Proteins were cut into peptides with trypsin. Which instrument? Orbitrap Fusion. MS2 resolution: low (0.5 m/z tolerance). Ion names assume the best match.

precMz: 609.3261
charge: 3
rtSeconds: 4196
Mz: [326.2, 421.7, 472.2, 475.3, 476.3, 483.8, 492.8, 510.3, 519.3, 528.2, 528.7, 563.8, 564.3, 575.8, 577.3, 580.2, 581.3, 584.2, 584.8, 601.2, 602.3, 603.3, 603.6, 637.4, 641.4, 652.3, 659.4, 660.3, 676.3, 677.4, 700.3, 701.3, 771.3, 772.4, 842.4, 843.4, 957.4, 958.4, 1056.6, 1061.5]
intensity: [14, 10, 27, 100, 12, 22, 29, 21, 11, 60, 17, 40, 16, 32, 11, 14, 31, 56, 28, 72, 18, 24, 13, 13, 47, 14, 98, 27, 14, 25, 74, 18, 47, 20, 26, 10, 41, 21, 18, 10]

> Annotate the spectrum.
* 421.7 = y7(2+)
* 472.2 = y3
* 475.3 = b2
* 476.3 = b2+i
* 483.8 = b7-H2O(2+)
* 492.8 = b7(2+)
* 519.3 = b8-H2O(2+)
* 528.2 = b8(2+)
* 563.8 = b9(2+)
* 584.2 = y10(2+)
* 601.2 = y4
* 602.3 = y4+i
* 603.3 = p-H2O(3+)
* 641.4 = b4-H2O
* 659.4 = b4
* 660.3 = b4+i
* 676.3 = y12(2+)
* 700.3 = y5
* 701.3 = y5+i
* 771.3 = y6
* 772.4 = y6+i
* 842.4 = y7
* 843.4 = y7+i
* 957.4 = y8
* 958.4 = y8+i

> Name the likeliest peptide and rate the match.
(+304.21)-GIPSPLDAAVEC(+57.02)HR 99%

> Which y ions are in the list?
y3, y4, y5, y6, y7, y8, y10 and y12.

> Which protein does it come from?
Hemopexin (EGK_06541, G7NE15), residues 138 to 151; the same sequence is also encoded elsewhere (other genes: 1).